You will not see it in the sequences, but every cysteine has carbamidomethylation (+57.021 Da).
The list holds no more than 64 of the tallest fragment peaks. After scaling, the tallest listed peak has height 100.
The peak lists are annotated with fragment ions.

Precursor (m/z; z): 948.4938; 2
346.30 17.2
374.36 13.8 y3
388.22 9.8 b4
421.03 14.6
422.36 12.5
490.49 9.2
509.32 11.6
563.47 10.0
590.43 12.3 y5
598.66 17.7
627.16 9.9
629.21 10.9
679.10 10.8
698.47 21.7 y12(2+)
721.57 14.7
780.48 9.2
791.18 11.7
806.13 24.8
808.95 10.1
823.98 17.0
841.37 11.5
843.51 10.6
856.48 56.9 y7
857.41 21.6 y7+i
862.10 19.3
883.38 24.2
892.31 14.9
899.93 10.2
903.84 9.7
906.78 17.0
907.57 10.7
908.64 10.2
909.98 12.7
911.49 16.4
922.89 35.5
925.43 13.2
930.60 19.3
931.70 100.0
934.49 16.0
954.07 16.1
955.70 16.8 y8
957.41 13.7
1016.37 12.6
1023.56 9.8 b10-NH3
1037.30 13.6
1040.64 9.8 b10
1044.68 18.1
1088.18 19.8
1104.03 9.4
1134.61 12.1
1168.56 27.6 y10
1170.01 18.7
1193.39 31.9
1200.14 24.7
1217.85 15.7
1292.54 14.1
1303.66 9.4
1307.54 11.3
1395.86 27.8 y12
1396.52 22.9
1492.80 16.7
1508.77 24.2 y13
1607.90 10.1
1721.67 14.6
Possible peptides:
1) NTATLNLNVVHESEAQR 99%
Modified residues: none | Calculated mass: 1894.9497 Da | Precursor error: +12.3 ppm | Intensity explained: 23% | Order not fixed by the main ion series: N1-T4, N6-L7, N8-V9, H11-E12, S13-E14, A15-R17

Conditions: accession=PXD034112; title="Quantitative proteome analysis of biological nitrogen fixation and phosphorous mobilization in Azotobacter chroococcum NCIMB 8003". Sample conditions: organism: Azotobacter chroococcum; strain: NCIMB 8003; material: cells. Digestion was done with trypsin. Fragmentation: CID; instrument: Orbitrap Fusion. Fragment m/z values are accurate only to about 0.5.